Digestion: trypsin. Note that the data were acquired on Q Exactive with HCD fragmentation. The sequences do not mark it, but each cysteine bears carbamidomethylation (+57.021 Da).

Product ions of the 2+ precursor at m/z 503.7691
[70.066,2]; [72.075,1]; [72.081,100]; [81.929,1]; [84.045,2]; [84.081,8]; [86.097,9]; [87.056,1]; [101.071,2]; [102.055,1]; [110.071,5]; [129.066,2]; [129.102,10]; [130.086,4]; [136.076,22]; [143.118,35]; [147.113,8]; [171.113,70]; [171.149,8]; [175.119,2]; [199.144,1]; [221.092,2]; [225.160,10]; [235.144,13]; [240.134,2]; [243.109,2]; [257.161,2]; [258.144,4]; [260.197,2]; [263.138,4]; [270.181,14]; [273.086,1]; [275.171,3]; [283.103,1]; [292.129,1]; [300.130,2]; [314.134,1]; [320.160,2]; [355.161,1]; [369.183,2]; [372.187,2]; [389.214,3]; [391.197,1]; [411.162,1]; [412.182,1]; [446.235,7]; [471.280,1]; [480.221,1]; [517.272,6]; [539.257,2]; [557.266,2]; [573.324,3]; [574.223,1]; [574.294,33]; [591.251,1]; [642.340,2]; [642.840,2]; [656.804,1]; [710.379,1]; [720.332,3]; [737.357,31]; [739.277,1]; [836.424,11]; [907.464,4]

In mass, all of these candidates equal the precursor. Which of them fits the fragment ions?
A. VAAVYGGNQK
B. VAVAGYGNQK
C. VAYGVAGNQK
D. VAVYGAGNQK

It is D, VAVYGAGNQK. Compare the matched b and y ions: 7 for A, 10 for B, 9 for C and 12 for D.

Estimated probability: 99%
Fragment assignments:
y1 147.11
y2 275.17
y3 389.21
y4 446.24
y5 517.27
y6 574.29
y7 737.36
y7^2 369.18
y8 836.42
y9 907.46
b2 171.11
b3 270.18
y1-18 129.10
y1-17 130.09
y2-18 257.16
y2-17 258.14
y3-17 372.19
y6-17 557.27
y7-17 720.33
a2 143.12
GA internal 129.07
YG internal 221.09
VY-28 internal 235.14
NQ internal 243.11
VY internal 263.14
YGA internal 292.13
GNQ internal 300.13
VYG internal 320.16
AVYG internal 391.20
immonium V 72.08
immonium Q-17 84.05
immonium K-17 84.08
immonium N 87.06
immonium Q 101.07
immonium Y 136.08